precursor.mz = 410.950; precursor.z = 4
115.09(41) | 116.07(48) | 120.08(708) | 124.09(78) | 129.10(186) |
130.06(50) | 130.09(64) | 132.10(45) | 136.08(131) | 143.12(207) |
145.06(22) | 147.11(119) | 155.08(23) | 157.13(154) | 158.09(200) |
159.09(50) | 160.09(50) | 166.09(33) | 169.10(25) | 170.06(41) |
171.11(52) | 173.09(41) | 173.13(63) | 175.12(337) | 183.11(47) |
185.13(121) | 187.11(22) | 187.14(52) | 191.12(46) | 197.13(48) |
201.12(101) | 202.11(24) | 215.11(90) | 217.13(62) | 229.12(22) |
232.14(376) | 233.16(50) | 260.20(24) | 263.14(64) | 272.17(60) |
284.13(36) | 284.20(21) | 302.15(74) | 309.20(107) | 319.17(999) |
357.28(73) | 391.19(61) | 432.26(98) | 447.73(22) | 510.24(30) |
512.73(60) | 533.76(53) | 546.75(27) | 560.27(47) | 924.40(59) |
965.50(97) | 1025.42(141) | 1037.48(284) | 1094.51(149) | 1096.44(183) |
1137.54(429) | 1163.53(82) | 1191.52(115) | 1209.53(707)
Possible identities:
* LAVEALSSLDGDLSGR with a calcium ion in place of two protons (+37.947 Da); the site is not settled - 0.90
Source protein: Creatine kinase B-type (Ckb, Q04447) | Protein positions: 157-172 | Precursor neutral mass: 1639.771 Da
Peak labels: {"int. AV-CO": 143.12, "int. SG": 145.06, "a2": 157.13, "y1-NH3": 158.09, "y3^2+": 160.09, "int. AV": 171.11, "int. LS-CO": 173.13, "y1": 175.12, "int. LS-H2O": 183.11, "b2": 185.13, "int. LS": 201.12, "y2-NH3": 215.11, "int. VE": 229.12, "y2": 232.14, "b3": 284.20, "y3-NH3": 302.15, "y3": 319.17, "y4": 432.26, "b10": 1037.48, "b11": 1094.51, "b12-H2O": 1191.52, "b12": 1209.53}

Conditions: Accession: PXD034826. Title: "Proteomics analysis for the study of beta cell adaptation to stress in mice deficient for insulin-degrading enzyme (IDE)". Sample: Mus musculus. Sample conditions: strain: NOD; material: pancreatic islets. Cleaved with trypsin. Acquisition instrument: timsTOF. These are deconvoluted peaks, so an ion of higher charge, the precursor included, can appear at its 1+ m/z.